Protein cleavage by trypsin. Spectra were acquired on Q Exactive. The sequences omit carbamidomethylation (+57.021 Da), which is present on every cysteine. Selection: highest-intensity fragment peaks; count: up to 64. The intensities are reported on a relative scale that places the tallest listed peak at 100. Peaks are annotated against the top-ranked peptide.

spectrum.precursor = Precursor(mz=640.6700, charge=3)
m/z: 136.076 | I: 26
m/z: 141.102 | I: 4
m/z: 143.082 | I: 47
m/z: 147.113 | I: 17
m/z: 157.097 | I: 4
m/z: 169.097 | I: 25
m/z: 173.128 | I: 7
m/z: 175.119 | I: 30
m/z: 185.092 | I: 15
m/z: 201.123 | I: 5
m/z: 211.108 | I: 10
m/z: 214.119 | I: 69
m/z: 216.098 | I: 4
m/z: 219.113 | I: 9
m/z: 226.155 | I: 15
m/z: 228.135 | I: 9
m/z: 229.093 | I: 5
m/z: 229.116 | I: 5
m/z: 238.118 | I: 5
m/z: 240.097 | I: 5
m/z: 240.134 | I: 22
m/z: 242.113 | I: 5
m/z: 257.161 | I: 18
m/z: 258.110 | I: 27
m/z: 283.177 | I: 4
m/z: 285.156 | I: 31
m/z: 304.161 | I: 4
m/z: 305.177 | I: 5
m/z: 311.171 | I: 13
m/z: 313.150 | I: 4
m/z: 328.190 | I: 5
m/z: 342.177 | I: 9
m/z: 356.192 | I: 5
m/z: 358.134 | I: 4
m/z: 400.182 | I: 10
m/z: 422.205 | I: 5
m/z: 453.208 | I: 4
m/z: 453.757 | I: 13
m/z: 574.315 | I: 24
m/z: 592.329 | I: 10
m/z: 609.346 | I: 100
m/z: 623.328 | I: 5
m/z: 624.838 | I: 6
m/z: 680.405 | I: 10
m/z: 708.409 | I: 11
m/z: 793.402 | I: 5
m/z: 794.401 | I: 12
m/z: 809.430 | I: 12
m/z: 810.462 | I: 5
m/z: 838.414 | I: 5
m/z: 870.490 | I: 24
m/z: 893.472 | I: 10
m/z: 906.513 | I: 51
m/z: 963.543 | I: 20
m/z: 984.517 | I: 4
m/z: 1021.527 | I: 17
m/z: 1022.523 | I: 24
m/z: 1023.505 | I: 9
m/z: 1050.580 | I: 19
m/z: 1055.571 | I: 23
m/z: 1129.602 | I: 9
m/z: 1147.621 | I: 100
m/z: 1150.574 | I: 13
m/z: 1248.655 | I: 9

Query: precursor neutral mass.
First m/z − 1.00728, then × 3: 1918.988 Da.

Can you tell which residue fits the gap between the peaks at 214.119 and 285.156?
The residue matching the gap of 71.037 is alanine (A), residue mass 71.037.

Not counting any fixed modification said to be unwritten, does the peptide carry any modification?
Nope.

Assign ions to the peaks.
m/z 143.08: b2+
m/z 157.10: internal PS-CO
m/z 173.13: internal TV-CO
m/z 175.12: y1+
m/z 185.09: internal PS
m/z 201.12: internal TV
m/z 214.12: b3+
m/z 216.10: internal GGT
m/z 242.11: internal PSG
m/z 257.16: a4+
m/z 285.16: b4+
m/z 305.18: y5++
m/z 356.19: b5+
m/z 453.76: y8++
m/z 574.32: y11++
m/z 609.35: y5+
m/z 624.84: y12++
m/z 708.41: y6+
m/z 809.43: y17-H2O++
m/z 906.51: y8+
m/z 963.54: y9+
m/z 1050.58: y10+
m/z 1129.60: y11-H2O+
m/z 1147.62: y11+
m/z 1248.66: y12+

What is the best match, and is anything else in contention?
AAAAAGGTTTPSGPTVPSHLR - very high, 99%

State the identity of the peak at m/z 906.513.
m/z 906.513 = y8+; the last 8 residues (PTVPSHLR), charge 1+.

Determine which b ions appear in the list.
b2, b3, b4 and b5.